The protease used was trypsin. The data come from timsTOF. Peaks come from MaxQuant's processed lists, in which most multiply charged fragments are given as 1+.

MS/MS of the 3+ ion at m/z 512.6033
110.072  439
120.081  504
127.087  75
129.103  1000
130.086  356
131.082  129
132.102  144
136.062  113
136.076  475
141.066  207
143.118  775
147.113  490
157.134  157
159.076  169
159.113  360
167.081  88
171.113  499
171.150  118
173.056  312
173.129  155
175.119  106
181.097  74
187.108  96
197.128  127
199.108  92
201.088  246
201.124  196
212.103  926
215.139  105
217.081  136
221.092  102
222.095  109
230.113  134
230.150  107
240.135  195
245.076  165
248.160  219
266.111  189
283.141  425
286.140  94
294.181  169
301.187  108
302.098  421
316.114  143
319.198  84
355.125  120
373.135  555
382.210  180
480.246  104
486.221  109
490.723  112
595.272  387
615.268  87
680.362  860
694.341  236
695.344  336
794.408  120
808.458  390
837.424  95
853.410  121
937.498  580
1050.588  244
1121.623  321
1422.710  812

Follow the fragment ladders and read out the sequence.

For precursor m/z 512.6033 and charge 3+: neutral mass 1534.788 Da.

y ladder (C-terminus first), start = water + proton (19.018):
y1 147.113: +128.095 = K
y2 248.160: +101.047 = T
y3 319.198: +71.038 = A
y(n) 680.362: +361.164 = unidentified residues
y(n) 808.458: +128.096 = K
y(n) 937.498: +129.040 = E
y(n) 1050.588: +113.090 = L/I
y(n) 1121.623: +71.035 = A
y(n) 1422.710: +301.087 = maybe D + W; order not shown
From the final y ion to the whole peptide (MH+): 113.09 = L/I

b-ion series, N-terminus onward, starting at 1.007 (a proton):
b2 171.113: +170.106 = maybe A + V, or G + L/I; order not shown
b3 286.140: +115.027 = D
b5 486.221: +200.081 = maybe A + E; order not shown

b 171.113 plus y 1422.710 differs from the neutral mass plus two protons by 57.02 = G
b 286.140 plus y 1121.623 differs from the neutral mass plus two protons by 129.04 = E

What the steps support is LGDEALEK{361.164}ATK; they leave the rest open. L = Leu or Ile.

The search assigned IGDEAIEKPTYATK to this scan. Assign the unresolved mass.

- PTY: calculated 361.164, observed 361.164
Calculated mass 1534.788 Da; observed 1534.788 Da.

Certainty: confident
Marked peaks:
mz,ion
147.113,y1
248.160,y2
319.198,y3
680.362,y6
808.458,y7
937.498,y8
1050.588,y9
1121.623,y10
1422.710,y13
171.113,b2
286.140,b3
486.221,b5
695.344,b13++
129.103,y1-H2O
130.086,y1-NH3
230.150,y2-H2O
301.187,y3-H2O
143.118,a2
173.056,int(GD)
181.097,int(PT-H2O)
199.108,int(PT)
201.088,int(EA)
217.081,int(DE-CO)
245.076,int(DE)
302.098,int(GDE)
316.114,int(DEA)
373.135,int(GDEA)
136.076,immonium Y